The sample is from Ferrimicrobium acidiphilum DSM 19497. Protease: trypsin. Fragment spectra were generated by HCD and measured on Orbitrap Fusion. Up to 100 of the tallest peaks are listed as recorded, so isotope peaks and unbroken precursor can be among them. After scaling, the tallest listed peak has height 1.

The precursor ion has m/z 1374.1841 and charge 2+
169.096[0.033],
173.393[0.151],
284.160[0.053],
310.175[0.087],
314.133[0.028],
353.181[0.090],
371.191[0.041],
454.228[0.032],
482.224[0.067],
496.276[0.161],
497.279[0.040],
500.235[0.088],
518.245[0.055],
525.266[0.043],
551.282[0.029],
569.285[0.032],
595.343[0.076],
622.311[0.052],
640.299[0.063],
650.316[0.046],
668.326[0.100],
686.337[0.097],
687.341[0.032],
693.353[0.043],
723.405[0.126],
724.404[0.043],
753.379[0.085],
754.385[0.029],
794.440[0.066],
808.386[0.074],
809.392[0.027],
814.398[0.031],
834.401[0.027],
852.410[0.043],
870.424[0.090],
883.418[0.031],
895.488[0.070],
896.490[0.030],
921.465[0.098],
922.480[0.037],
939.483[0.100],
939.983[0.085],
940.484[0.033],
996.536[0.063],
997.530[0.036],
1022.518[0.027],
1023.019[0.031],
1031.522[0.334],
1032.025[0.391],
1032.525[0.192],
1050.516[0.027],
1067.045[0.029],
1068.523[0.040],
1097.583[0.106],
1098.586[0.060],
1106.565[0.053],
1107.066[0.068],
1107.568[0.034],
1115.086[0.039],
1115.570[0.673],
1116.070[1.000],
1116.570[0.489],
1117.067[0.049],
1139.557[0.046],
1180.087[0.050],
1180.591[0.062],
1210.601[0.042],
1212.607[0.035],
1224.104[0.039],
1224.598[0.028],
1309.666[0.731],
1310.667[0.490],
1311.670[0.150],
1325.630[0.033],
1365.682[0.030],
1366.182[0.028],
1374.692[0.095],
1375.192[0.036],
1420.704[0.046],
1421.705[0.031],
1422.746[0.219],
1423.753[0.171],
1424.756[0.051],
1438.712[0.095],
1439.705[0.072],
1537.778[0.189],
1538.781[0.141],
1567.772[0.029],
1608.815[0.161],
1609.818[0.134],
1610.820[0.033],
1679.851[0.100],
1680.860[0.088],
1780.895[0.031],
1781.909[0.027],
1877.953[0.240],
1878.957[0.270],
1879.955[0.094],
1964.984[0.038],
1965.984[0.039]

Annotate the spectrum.
310.175 y2+, 496.276 y4+, 595.343 y5+, 723.405 y7+, 794.440 y8+, 895.488 y9+, 996.536 y10+, 1097.583 y11+, 1212.607 y12+, 1309.666 y13+, 1422.746 y14+, 1537.778 y15+, 1608.815 y16+, 1679.851 y17+, 1780.895 y18+, 1877.953 y19+, 939.483 y19++, 1964.984 y20+, 1031.522 y21++, 1067.045 y22++, 1115.570 y23++, 1180.087 y24++, 518.245 b5+, 686.337 b7+, 870.424 b9+, 1068.523 b11+, 1139.557 b12+, 1210.601 b13+, 1325.630 b14+, 1438.712 b15+, 1022.518 y21-H2O++, 1106.565 y23-H2O++, 284.160 b3-H2O+, 371.191 b4-H2O+, 500.235 b5-H2O+, 668.326 b7-H2O+, 852.410 b9-H2O+, 1050.516 b11-H2O+, 1420.704 b15-H2O+, 169.096 int(PA), 314.133 int(SQ(+0.98)P), 353.181 int(PAPS), 454.228 int(PSPTA), 525.266 int(PSPTAA), 551.282 int(PAPSPT), 497.279 y4+ isotope, 687.341 b7+ isotope, 724.404 y7+ isotope, 896.490 y9+ isotope, 939.983 y19++ isotope, 940.484 y19++ 2nd isotope, 1023.019 y21-H2O++ isotope, 1032.025 y21++ isotope, 1032.525 y21++ 2nd isotope, 1098.586 y11+ isotope, 1107.066 y23-H2O++ isotope, 1107.568 y23-H2O++ 2nd isotope, 1116.070 y23++ isotope, 1116.570 y23++ 2nd isotope, 1117.067 y23++ 3rd isotope, 1180.591 y24++ isotope, 1310.667 y13+ isotope, 1311.670 y13+ 2nd isotope, 1421.705 b15-H2O+ isotope, 1423.753 y14+ isotope, 1424.756 y14+ 2nd isotope, 1439.705 b15+ isotope, 1538.781 y15+ isotope, 1609.818 y16+ isotope, 1610.820 y16+ 2nd isotope, 1680.860 y17+ isotope, 1781.909 y18+ isotope, 1878.957 y19+ isotope, 1879.955 y19+ 2nd isotope, 1965.984 y20+ isotope

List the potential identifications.
TSLSQ(+0.98)PAPSPTAAN(+0.98)LPDTTTAGAVSVYK (confidence 99%)

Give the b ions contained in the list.
b5, b7, b9, b11, b12, b13, b14 and b15.

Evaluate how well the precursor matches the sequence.
The theoretical m/z is 1374.1847, which gives an error of -0.5 ppm.

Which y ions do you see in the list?
y2, y4, y5, y7, y8, y9, y10, y11, y12, y13, y14, y15, y16, y17, y18, y19, y20, y21, y22, y23 and y24.

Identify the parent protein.
Periplasmic oligopeptide-binding protein (oppA, A0A0D8FXN5), residues 215 to 242.